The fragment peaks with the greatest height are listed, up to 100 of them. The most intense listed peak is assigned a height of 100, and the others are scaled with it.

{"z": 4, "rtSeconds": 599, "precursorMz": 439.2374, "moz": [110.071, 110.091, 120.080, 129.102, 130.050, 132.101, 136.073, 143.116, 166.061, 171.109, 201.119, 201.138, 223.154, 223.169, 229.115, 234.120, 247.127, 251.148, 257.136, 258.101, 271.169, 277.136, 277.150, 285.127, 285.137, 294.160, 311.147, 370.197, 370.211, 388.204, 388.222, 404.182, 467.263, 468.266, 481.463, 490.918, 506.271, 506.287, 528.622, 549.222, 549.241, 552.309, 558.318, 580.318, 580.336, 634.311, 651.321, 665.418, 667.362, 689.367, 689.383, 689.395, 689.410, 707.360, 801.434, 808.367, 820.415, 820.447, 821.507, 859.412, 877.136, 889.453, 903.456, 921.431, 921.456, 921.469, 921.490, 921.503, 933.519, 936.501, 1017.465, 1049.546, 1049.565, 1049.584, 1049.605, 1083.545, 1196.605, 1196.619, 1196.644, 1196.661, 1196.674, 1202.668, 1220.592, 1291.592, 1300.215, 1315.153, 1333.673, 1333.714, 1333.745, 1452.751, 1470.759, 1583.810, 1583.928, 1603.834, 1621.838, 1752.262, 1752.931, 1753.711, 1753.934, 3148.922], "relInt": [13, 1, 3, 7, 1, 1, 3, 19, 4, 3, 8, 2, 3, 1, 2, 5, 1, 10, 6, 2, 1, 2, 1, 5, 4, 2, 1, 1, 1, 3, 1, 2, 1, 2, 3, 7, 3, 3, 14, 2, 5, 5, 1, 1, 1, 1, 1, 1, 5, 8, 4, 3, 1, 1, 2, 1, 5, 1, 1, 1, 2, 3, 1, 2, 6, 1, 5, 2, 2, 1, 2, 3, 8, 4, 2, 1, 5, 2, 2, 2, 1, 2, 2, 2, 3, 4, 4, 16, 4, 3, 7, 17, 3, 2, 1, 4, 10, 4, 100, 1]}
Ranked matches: {"GIIHHFKTMHRYTL": "99%"}
Modifications: none | Intensity explained: 53% | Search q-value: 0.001 | Species: Homo sapiens | Neutral mass: 1752.920 Da | Order not fixed by the main ion series: G1-I2, R11-T13
Peak labels:
y1 132.101
y4 552.309
y5 689.367
y6 820.415
y7 921.456
y8 1049.565
y9 1196.619
y10 1333.673
y10²⁺ 667.362
y11 1470.759
y11³⁺ 490.918
y12 1583.810
y12³⁺ 528.622
b2 171.109
b5 558.318
b10 1202.668
y7-H2O 903.456
y11-H2O 1452.751
a2 143.116
precursor 1753.934
internal IHH 388.204
H immonium 110.071
F immonium 120.080
Y immonium 136.073

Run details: The sample was sourced from Homo sapiens. Experimental condition: run type: fraction series; strain: IHW09060; material: HLA-homozygous B lymphoblastoid cells; medium: RPMI with 15% fetal bovine serum and sodium pyruvate; extract: HLA-DQ-bound peptides (SPVL3 antibody affinity eluate); fraction: RP-HPLC fraction 20. Digestion enzyme: none used. Spectra from TripleTOF 5600.